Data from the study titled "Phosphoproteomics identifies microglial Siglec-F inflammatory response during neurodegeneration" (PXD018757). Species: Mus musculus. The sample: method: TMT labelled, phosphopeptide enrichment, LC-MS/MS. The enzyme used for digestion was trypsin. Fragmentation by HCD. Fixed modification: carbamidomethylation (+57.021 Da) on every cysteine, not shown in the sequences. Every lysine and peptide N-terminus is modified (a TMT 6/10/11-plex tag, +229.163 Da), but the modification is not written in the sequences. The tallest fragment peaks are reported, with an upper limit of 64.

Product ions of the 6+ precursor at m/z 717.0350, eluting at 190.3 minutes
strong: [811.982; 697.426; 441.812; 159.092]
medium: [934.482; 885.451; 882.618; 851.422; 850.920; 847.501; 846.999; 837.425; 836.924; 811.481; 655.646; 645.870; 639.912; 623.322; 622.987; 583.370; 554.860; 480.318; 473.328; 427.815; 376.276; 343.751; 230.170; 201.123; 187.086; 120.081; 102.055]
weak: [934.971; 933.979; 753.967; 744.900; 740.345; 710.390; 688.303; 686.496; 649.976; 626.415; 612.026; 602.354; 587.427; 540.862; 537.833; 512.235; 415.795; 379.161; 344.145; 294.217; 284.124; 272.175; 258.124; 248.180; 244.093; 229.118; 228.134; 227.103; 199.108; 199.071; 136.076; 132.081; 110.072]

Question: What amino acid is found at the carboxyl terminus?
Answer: K (lysine).

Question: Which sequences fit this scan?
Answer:
* KVPVPEGLDLDAWINEPPS[Phospho]DS[Phospho]ESEDEKPK (prob. 0.90)
* KVPVPEGLDLDAWINEPPS[Phospho]DSES[Phospho]EDEKPK (prob. 0.05)

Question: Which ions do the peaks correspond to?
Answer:
Imm-W: 159.09
b9++: 697.43
b11++ iso1: 811.98
b4++: 441.81
b11++: 811.48
b12++ iso1: 847.50
y2+: 473.33
b7++: 583.37
whole tag: 230.17
b12++: 847.00
b6++: 554.86
b8++: 639.91
y7++: 645.87
y4++: 480.32
b4+: 882.62
Imm-E: 102.06
y1+: 376.28
b2++: 343.75
int. LD-CO: 201.12
int. LD: 229.12
int. NE: 244.09
b2+: 686.50
y5++: 537.83
int. PEGLD: 512.24
int. PE: 227.10
b10++: 753.97
y6++: 602.35
y3++: 415.80
int. IN: 228.13
y13+++: 688.30
b1+: 587.43
y8++: 710.39
int. PE-CO: 199.11
int. PEG: 284.12
y9-H3PO4++: 744.90
int. DLD: 344.15
int. AW: 258.12
b1++: 294.22